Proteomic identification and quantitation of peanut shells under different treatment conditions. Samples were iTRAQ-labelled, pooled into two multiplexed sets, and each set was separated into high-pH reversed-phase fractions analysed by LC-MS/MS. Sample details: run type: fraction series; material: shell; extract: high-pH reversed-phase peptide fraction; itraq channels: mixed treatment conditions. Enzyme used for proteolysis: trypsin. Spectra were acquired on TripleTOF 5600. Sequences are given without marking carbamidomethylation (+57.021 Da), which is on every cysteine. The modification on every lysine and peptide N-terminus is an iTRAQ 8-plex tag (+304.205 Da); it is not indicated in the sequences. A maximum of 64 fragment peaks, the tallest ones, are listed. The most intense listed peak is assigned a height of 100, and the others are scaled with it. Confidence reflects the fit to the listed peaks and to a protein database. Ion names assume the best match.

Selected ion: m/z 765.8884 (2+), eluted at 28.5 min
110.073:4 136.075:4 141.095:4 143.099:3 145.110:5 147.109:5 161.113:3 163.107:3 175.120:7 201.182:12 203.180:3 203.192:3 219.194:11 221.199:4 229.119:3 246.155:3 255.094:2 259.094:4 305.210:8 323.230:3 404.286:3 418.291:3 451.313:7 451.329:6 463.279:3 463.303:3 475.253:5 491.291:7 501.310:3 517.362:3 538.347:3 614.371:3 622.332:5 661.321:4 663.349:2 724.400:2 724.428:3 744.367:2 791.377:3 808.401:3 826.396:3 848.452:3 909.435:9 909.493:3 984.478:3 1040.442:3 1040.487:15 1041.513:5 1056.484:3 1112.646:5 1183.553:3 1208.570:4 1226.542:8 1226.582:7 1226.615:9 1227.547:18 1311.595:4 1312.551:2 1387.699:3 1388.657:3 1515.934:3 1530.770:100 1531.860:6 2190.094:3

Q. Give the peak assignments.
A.
1530.770  p
1040.487  y10
909.435  y9
305.210  intact tag
175.120  y1
491.291  b1
622.332  b2
475.253  y5
661.321  y7
463.303  a1
808.401  y8
791.377  y8-NH3
246.155  y2

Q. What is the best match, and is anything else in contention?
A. WMTFGEAGTAR
Est. probability: 99%